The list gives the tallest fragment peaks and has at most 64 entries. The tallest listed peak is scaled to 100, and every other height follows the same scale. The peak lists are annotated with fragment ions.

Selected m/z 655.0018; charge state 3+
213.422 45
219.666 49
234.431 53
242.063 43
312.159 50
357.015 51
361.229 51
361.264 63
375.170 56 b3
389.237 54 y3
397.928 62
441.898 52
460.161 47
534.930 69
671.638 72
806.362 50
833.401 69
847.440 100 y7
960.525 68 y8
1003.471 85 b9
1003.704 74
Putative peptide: INM(+15.99)LEAVSELDETLLEK (fairly confident)
Chemical formula: C84H143N19O32S; Theoretical neutral mass: 1961.9867 Da; Bonds covered: 4 of 16; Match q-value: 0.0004; Organism: Chlorobaculum tepidum; Neutral mass: 1961.984 Da

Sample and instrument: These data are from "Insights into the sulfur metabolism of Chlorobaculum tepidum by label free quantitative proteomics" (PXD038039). The sample is from Chlorobaculum tepidum TLS. Recorded for this sample: material: whole cell lysate; time: 40 hours post incubation. Digestion: trypsin. Method used for fragmentation: HCD.